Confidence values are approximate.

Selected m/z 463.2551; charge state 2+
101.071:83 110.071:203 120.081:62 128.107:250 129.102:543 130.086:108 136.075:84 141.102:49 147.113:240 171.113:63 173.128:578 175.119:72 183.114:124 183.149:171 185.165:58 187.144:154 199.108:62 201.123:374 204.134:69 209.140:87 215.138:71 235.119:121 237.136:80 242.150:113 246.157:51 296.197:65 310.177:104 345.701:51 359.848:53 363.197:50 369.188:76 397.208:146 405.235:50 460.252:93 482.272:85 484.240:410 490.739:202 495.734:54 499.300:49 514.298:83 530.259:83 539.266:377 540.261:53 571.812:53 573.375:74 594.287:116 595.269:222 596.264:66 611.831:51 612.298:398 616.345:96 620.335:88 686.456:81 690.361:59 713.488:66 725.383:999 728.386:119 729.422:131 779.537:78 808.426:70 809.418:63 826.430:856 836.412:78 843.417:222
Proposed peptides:
* VTLQSSYK (confidence 99%)
Modified residues: none
Elemental formula: C41H68N10O14
Matched intensity: 59%
Backbone bonds with an ion: 7 of 7
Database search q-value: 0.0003
Source protein: DNA polymerase III subunit alpha (Amuc_0374, B2UNA1)
Observed mass: 924.496 Da
Order taken from the database: none
Interpreted peaks:
  101.071 imm(Q)
  129.102 y1-H2O
  130.086 y1-NH3
  136.075 imm(Y)
  147.113 y1
  173.128 a2
  183.114 b2-H2O
  187.144 internal-TL-CO
  201.123 b2
  215.138 internal-TL
  242.150 internal-LQ
  296.197 b3-H2O
  310.177 y2
  363.197 y6^2+
  397.208 y3
  484.240 y4
  594.287 y5-H2O
  595.269 y5-NH3
  612.298 y5
  725.383 y6
  808.426 y7-H2O
  826.430 y7

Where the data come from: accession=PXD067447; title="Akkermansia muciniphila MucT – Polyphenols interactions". Taxonomy: Akkermansia muciniphila ATCC BAA-835. Sample details: strain: MucT (ATCC BAA-835); material: cells; medium: basal medium; treatment: vehicle control; time: 12 h. The digestion used trypsin. The instrument in this experiment was Orbitrap Exploris 480; ions were fragmented by HCD.